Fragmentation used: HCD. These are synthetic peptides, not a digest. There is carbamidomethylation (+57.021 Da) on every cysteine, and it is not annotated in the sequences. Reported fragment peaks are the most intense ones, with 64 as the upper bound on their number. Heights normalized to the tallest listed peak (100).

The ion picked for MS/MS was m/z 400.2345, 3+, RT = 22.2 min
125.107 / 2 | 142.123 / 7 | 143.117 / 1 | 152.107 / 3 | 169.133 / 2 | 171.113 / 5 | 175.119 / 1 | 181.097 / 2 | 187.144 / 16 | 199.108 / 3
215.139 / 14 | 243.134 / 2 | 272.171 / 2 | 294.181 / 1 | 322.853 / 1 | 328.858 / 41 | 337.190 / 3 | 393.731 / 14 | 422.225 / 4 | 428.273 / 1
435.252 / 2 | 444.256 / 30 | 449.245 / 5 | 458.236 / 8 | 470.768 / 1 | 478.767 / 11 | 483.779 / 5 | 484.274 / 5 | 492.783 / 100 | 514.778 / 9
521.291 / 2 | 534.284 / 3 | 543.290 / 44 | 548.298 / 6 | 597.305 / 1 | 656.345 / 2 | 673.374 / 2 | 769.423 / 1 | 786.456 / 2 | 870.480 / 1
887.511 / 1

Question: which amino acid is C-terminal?
Arginine, symbol R.

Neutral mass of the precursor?
1197.682 Da, found by subtracting 1.00728 from the m/z and multiplying the difference by 3.

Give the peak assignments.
[(175.119, "y1 +R"), (272.171, "y2 +P"), (428.273, "y3 +R"), (673.374, "y6 +SSA"), (337.190, "y6^2+"), (786.456, "y7 +L"), (393.731, "y7^2+"), (887.511, "y8 +T"), (444.256, "y8^2+"), (492.783, "y9^2+ +P"), (328.858, "y9^3+"), (215.139, "b2 +LT"), (656.345, "y6-17"), (870.480, "y8-17"), (435.252, "y8-18^2+"), (483.779, "y9-18^2+"), (484.274, "y9-17^2+"), (294.181, "b3-18"), (187.144, "a2"), (171.113, "int. TP-28"), (181.097, "int. TP-18"), (199.108, "int. TP")]

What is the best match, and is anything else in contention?
1. LTPTLSSARPR (0.99)